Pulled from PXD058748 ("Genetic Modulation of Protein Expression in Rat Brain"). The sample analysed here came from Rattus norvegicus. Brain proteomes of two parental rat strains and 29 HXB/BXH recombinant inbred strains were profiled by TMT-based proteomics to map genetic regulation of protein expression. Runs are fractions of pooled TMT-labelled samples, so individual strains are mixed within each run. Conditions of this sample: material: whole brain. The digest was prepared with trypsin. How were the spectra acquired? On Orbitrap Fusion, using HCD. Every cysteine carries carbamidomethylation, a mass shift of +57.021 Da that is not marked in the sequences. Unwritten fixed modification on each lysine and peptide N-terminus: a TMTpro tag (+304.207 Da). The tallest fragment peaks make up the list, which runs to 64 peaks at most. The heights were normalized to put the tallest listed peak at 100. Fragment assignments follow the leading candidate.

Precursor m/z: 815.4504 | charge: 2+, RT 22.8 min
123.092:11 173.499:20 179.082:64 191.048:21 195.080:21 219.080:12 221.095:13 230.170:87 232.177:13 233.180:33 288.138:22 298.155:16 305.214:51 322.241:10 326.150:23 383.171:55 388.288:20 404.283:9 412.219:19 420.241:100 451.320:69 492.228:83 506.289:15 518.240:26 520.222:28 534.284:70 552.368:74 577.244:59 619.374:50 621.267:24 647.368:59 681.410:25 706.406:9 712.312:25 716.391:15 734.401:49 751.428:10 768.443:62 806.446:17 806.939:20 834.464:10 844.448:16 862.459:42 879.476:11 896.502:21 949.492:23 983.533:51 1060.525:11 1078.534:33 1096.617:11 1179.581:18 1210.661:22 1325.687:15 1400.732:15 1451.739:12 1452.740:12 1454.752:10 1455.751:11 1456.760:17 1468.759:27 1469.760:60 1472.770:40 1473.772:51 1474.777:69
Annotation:
m/z 451.320: y1
m/z 552.368: y2
m/z 681.410: y3
m/z 768.443: y4
m/z 896.502: y5
m/z 983.533: y6
m/z 1096.617: y7
m/z 1210.661: y8
m/z 420.241: b1
m/z 534.284: b2
m/z 647.368: b3
m/z 734.401: b4
m/z 862.459: b5
m/z 949.492: b6
m/z 1078.534: b7
m/z 1179.581: b8
m/z 879.476: y5-NH3
m/z 716.391: b4-H2O
m/z 844.448: b5-H2O
m/z 1060.525: b7-H2O
m/z 506.289: a2
m/z 619.374: a3
m/z 706.406: a4
m/z 834.464: a5
m/z 806.446: parent-H2O++
m/z 806.939: parent-NH3++
m/z 305.214: intact tag
Rank 1: DNLSQSETK [0.99]
Molecular formula: C56[13C]14H118N14[15N]4O25 | Monoisotopic mass: 1628.8867 Da | Mass error: -0.3 ppm | Share of listed intensity explained: 47% | Cleavages seen: 8 of 8 | Taxon: Rattus norvegicus | Measured neutral mass: 1628.886 Da | Stretches of unproven order: none